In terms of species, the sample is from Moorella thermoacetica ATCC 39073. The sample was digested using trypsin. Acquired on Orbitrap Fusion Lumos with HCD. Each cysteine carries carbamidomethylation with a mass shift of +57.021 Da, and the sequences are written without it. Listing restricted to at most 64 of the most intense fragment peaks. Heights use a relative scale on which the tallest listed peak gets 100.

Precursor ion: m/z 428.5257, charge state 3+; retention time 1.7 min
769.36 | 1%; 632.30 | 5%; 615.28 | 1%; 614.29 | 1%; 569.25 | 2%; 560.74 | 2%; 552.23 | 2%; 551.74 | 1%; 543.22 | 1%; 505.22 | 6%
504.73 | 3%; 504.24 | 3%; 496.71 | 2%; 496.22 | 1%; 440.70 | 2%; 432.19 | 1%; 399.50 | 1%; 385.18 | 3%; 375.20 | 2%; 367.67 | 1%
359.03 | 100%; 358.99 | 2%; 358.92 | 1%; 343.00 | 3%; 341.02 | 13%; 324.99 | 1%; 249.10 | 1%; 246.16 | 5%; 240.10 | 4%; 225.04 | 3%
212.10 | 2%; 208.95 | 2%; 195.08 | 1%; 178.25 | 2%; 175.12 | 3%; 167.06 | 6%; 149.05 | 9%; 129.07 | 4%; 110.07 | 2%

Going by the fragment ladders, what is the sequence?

A neutral mass of 1282.555 Da follows from the precursor at m/z 428.5257 with charge 3+.

y fragments, read from the C-terminus, starting with one water and one proton (19.018):
y1 175.12: +156.10 = R
y2 246.16: +71.04 = A
y3 375.20: +129.04 = E
y4 504.24: +129.04 = E
y5 632.30: +128.06 = Q
y6 769.36: +137.06 = H
Difference between MH+ and the last y ion: 514.20 = an unresolved gap

Together the steps give {514.20}HQEEAR, with each open stretch written as its mass.

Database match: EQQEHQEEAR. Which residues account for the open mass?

EQQE weighs 514.202, for the gap of 514.20.
Its calculated mass is 1282.554 Da, and the precursor gives 1282.555.

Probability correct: 99%
Interpreted peaks: 175.12: y1; 246.16: y2; 375.20: y3; 504.24: y4; 632.30: y5; 769.36: y6; 385.18: y6^2; 614.29: y5-18; 615.28: y5-17; 440.70: y7-18^2; 504.73: y8-18^2; 505.22: y8-17^2; 569.25: y9-17^2; 240.10: b2-18; 110.07: imm. H